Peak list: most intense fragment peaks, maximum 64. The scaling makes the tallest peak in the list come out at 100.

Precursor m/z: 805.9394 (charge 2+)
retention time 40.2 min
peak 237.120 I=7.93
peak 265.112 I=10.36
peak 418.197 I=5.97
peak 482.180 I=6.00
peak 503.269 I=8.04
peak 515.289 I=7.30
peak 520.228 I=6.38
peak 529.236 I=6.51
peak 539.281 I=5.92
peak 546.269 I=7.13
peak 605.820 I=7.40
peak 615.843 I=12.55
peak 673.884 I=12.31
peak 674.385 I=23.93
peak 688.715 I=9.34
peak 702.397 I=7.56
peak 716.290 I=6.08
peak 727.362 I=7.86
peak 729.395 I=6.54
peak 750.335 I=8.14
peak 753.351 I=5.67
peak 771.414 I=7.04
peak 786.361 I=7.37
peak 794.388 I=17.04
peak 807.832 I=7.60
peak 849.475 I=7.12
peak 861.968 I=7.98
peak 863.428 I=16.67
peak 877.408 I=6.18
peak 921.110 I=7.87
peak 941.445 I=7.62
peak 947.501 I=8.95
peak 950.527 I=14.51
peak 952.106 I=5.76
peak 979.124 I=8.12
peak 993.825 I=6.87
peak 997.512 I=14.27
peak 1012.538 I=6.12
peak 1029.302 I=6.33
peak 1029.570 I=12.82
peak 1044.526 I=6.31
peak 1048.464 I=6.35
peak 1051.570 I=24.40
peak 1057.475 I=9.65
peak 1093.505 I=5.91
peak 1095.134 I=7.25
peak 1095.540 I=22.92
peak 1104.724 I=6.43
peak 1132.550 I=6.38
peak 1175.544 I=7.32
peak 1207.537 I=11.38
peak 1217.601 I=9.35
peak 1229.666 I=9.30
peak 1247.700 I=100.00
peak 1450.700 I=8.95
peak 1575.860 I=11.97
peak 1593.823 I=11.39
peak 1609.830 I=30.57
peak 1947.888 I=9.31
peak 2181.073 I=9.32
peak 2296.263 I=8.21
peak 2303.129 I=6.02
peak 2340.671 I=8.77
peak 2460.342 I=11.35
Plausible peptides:
1. TYVPVTTFKNLQTV - high, 90%
Mods: none | Formula: C75H119N17O22 | Calculated mass: 1609.8716 Da | Precursor error: -4.5 ppm | Intensity explained: 33% | Bond coverage: 6 of 13 | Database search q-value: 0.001 | Protein match: Large ribosomal subunit protein eL31 (RPL31, P62899) | Organism: Homo sapiens | Neutral mass: 1609.864 Da | Order not shown by the fragments: T1-Y2, P4-V5, K9-V14
Labelled peaks:
peak 237.120 I=7.93 a2
peak 265.112 I=10.36 b2
peak 418.197 I=5.97 unassigned
peak 482.180 I=6.00 unassigned
peak 503.269 I=8.04 unassigned
peak 515.289 I=7.30 unassigned
peak 520.228 I=6.38 unassigned
peak 529.236 I=6.51 unassigned
peak 539.281 I=5.92 unassigned
peak 546.269 I=7.13 unassigned
peak 605.820 I=7.40 unassigned
peak 615.843 I=12.55 y11-NH3²⁺
peak 673.884 I=12.31 y12²⁺
peak 674.385 I=23.93 internal-PVTTFK
peak 688.715 I=9.34 unassigned
peak 702.397 I=7.56 y6
peak 716.290 I=6.08 unassigned
peak 727.362 I=7.86 unassigned
peak 729.395 I=6.54 unassigned
peak 750.335 I=8.14 unassigned
peak 753.351 I=5.67 unassigned
peak 771.414 I=7.04 unassigned
peak 786.361 I=7.37 unassigned
peak 794.388 I=17.04 unassigned
peak 807.832 I=7.60 unassigned
peak 849.475 I=7.12 y7
peak 861.968 I=7.98 unassigned
peak 863.428 I=16.67 unassigned
peak 877.408 I=6.18 unassigned
peak 921.110 I=7.87 unassigned
peak 941.445 I=7.62 unassigned
peak 947.501 I=8.95 unassigned
peak 950.527 I=14.51 y8
peak 952.106 I=5.76 unassigned
peak 979.124 I=8.12 unassigned
peak 993.825 I=6.87 unassigned
peak 997.512 I=14.27 unassigned
peak 1012.538 I=6.12 unassigned
peak 1029.302 I=6.33 unassigned
peak 1029.570 I=12.82 unassigned
peak 1044.526 I=6.31 unassigned
peak 1048.464 I=6.35 unassigned
peak 1051.570 I=24.40 y9
peak 1057.475 I=9.65 unassigned
peak 1093.505 I=5.91 unassigned
peak 1095.134 I=7.25 unassigned
peak 1095.540 I=22.92 unassigned
peak 1104.724 I=6.43 unassigned
peak 1132.550 I=6.38 unassigned
peak 1175.544 I=7.32 unassigned
peak 1207.537 I=11.38 unassigned
peak 1217.601 I=9.35 unassigned
peak 1229.666 I=9.30 y11-H2O
peak 1247.700 I=100.00 y11
peak 1450.700 I=8.95 unassigned
peak 1575.860 I=11.97 unassigned
peak 1593.823 I=11.39 unassigned
peak 1609.830 I=30.57 unassigned
peak 1947.888 I=9.31 unassigned
peak 2181.073 I=9.32 unassigned
peak 2296.263 I=8.21 unassigned
peak 2303.129 I=6.02 unassigned
peak 2340.671 I=8.77 unassigned
peak 2460.342 I=11.35 unassigned

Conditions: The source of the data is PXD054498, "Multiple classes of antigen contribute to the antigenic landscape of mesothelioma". This one is from Homo sapiens. Conditions of this sample: material: pleural effusion cells; clinical group: epithelioid malignant pleural mesothelioma; extract: HLA class I peptides (W6/32 immunoprecipitation). The peptides were analyzed without enzymatic digestion. The peptides were measured on Bruker Daltonics timsTOF series.